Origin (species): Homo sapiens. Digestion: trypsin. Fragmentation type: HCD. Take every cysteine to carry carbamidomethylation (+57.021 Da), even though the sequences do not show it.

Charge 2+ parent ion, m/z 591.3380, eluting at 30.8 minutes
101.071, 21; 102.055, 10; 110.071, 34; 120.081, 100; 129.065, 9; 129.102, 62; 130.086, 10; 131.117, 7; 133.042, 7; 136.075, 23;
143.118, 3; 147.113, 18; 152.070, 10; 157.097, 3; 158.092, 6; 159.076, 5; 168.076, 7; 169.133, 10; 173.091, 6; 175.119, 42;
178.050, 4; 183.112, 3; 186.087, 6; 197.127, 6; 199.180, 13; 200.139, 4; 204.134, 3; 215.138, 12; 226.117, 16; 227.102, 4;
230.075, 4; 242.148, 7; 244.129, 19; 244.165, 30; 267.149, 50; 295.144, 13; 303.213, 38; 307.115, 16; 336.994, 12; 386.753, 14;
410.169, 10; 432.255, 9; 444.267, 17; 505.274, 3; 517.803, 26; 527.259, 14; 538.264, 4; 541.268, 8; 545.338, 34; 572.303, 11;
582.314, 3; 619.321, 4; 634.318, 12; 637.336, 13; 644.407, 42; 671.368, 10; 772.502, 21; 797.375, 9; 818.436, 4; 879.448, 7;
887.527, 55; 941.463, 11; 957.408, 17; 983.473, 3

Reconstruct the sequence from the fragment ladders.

Precursor (2+) at m/z 591.3380: neutral mass 1180.661 Da.

y-ion series, C-terminus onward, starting at 19.018 (water plus a proton):
y1 175.119: +156.101 = R
y2 303.213: +128.094 = K
y3 432.255: +129.042 = E
y4 545.338: +113.083 = L/I
y5 644.407: +99.069 = V
y6 772.502: +128.095 = K
y7 887.527: +115.025 = D
From the last y ion to the whole peptide (MH+): 294.14 = perhaps F + F

b ions: N-terminus first, starting mass one proton (1.007):
b2 295.144: +294.137 = perhaps F + F
b3 410.169: +115.025 = D
b4 538.264: +128.095 = K
b5 637.336: +99.072 = V

These singly charged ions give only part of the sequence: <294.137>DKVLEKR. Mass does not tell L from I, so L stands for either.

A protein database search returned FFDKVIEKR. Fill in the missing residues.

FF weighs 294.137, for the gap of 294.137.
Its calculated mass is 1180.660 Da, and the precursor gives 1180.661.

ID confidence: 0.99
Labelled peaks:
175.119 y1 +R
303.213 y2 +K
432.255 y3 +E
545.338 y4 +I
644.407 y5 +V
772.502 y6 +K
386.753 y6(2+)
887.527 y7 +D
444.267 y7(2+)
517.803 y8(2+) +F
295.144 b2 +FF
410.169 b3 +D
538.264 b4 +K
637.336 b5 +V
158.092 y1-NH3
619.321 b5-H2O
267.149 a2
244.129 int. DK
102.055 imm(E)
120.081 imm(F)